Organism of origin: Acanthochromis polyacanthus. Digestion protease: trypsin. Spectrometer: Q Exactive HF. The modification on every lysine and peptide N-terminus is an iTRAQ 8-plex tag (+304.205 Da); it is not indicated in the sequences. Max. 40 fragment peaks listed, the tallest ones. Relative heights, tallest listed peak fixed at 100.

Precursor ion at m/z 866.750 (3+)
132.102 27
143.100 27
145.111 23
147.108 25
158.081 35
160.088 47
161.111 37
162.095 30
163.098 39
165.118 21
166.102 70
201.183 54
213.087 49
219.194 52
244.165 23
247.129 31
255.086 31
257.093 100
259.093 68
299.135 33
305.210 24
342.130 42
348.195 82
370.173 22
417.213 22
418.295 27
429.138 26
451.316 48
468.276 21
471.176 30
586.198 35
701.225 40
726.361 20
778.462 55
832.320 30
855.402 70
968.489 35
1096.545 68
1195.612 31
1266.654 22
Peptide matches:
1. YEEELQVASQTALPDEEDDL [99%]
Mods: only the fixed ones
Molecular formula: C104[13C]7H172N25[15N]O45
Calculated mass: 2597.2175 Da
Share of listed intensity explained: 32%
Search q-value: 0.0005
What each peak is:
132.102,y1
247.129,y2
305.210,whole tag
342.130,int(PDE)
468.276,b1
586.198,int(PDEED)
701.225,int(PDEEDD)
726.361,b3
832.320,y7
855.402,b4
968.489,b5
1096.545,b6
1195.612,b7
1266.654,b8